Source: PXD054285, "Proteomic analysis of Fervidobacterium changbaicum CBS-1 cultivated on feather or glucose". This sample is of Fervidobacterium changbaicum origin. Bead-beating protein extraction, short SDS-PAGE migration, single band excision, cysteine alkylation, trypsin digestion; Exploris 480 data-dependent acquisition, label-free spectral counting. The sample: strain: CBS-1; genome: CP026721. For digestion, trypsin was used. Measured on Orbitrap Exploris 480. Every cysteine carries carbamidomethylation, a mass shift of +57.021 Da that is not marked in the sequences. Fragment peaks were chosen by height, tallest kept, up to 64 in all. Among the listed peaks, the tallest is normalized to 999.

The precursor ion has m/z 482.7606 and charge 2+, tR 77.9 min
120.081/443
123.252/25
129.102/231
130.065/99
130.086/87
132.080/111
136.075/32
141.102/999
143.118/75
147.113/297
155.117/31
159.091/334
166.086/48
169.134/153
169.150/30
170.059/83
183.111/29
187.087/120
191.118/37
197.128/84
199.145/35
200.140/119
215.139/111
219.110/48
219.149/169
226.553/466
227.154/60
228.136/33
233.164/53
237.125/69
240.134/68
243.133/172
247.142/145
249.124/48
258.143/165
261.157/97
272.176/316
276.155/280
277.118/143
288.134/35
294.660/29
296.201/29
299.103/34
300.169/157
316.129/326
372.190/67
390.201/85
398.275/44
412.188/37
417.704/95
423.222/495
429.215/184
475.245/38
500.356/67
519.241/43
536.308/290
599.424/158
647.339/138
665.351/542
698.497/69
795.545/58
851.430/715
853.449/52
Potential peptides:
#1 IWEIFEK	0.99
Modified residues: none
Chemical formula: C48H69N9O12
Calculated monoisotopic mass: 963.5066 Da
From protein: ABC transporter substrate-binding protein (CBS1_02645, A0ABX5QQT9)
Measured neutral mass: 963.507 Da
Order not fixed by the main ion series: none
Peak identities:
120.081 imm. F
129.102 y1-H2O+
130.086 y1-NH3+
147.113 y1+
159.091 imm. W
215.139 EI-CO internal
243.133 EI internal
249.124 FE-CO internal
258.143 y2-H2O+
272.176 a2+
276.155 y2+
277.118 FE internal
288.134 WE-CO internal
300.169 b2+
316.129 WE internal
372.190 EIF-H2O internal
390.201 EIF internal
417.704 y6-NH3++
423.222 y3+
429.215 b3+
536.308 y4+
647.339 y5-H2O+
665.351 y5+
851.430 y6+